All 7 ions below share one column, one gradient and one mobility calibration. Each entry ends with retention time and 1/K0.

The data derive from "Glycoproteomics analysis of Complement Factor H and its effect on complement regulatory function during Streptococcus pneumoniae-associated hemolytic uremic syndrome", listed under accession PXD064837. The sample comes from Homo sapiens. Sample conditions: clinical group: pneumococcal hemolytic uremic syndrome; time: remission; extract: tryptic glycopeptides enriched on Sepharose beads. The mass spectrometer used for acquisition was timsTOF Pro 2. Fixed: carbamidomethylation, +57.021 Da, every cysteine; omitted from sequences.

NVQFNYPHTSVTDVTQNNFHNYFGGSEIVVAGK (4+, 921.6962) RT 15.5 min; 1/K0 = 0.957
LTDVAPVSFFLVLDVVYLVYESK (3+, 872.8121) RT 28.4 min; 1/K0 = 1.167
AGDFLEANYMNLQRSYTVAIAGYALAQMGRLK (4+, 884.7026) RT 22.7 min; 1/K0 = 1.148
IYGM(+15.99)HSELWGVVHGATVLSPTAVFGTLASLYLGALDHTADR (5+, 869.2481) RT 26.3 min; 1/K0 = 1.110
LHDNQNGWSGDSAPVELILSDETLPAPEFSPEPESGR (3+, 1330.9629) RT 18.9 min; 1/K0 = 1.103
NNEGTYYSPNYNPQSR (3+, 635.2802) RT 8.2 min; 1/K0 = 0.850
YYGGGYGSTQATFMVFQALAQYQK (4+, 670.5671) RT 21.0 min; 1/K0 = 0.927